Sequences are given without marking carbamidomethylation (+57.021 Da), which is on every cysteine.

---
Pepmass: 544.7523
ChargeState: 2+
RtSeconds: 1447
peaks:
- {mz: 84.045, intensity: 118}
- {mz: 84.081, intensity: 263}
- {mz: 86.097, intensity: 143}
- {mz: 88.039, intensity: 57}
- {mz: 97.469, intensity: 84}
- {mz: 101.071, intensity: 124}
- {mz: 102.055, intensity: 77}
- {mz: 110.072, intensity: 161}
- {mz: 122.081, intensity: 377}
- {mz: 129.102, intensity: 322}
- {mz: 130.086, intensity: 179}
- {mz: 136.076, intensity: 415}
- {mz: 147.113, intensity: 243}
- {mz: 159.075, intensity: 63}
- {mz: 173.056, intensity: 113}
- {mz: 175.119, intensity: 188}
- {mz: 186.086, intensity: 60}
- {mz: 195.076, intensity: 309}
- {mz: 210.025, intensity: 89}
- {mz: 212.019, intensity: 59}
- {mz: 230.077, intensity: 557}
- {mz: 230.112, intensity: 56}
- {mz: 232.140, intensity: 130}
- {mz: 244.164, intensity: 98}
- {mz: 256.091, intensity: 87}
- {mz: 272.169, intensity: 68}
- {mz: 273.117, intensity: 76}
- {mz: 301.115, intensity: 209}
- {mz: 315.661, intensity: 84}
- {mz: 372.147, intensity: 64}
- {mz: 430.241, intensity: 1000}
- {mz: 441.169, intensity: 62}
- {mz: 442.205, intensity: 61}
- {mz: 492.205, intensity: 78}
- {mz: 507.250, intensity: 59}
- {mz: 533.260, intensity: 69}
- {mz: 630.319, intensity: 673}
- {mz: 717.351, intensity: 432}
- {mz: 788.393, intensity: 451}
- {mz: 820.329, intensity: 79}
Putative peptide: DGGAASPATEGR 0.99
Elemental formula: C42H69N15O19
Intensity explained: 44%
Backbone bonds with an ion: 8 of 11
Species: Mus musculus
Residues whose order the peaks leave open: D1-G2, A8-E10
Assignments:
84.045	immonium E-H2O
88.039	a1
102.055	immonium E
173.056	b2
175.119	y1
186.086	int(GGA)
230.077	b3
230.112	int(AAS)
232.140	y2
273.117	a4
301.115	b4
315.661	y6^2
372.147	b5
441.169	b6-H2O
533.260	y5
630.319	y6
717.351	y7
788.393	y8

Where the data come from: The origin of the sample is Mus musculus. Sample details: genotype: wild type. Protease for the digest: trypsin. Run on Q Exactive Plus, fragmented with HCD.